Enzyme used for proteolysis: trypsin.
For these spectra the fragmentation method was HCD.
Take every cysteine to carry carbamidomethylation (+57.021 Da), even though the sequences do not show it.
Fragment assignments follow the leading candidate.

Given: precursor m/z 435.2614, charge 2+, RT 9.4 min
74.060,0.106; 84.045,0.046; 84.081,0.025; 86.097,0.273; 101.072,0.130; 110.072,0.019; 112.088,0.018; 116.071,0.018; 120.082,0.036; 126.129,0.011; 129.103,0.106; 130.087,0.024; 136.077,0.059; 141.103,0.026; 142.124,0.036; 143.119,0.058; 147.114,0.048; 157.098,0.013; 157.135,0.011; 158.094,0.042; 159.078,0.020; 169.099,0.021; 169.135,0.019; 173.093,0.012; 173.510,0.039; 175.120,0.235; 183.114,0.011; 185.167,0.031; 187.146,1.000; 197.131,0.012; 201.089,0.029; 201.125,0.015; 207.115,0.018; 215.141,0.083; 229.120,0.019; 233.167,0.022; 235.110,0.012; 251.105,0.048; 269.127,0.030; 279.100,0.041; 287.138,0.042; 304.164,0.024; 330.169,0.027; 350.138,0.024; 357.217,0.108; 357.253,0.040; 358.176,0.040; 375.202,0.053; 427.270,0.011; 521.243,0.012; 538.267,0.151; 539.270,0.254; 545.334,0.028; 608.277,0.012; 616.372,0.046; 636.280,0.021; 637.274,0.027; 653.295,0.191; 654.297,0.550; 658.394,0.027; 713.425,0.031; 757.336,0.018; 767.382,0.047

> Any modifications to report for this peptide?
Modifications to report: none.

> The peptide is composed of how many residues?
A total of 9 residues.

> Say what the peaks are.
y1 +K 147.11, y3 +PL 357.25, y5 +ST 545.33, y6 +A 616.37, y7 +P 713.43, y7(2+) 357.22, b2 +GV 157.10, y1-NH3 130.09, a2 129.10, immonium T 74.06, immonium K-NH3 84.08, immonium L/I 86.10

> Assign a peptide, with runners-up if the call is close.
GVPASTPLK (confidence 0.99)

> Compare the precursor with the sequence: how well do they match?
Taking 435.2582 as the calculated m/z, the error equals +7.4 ppm.

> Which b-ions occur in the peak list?
b2.

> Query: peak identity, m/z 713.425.
The ion observed at m/z 713.425 is y7. It represents the last 7 residues (PASTPLK), charge 1+.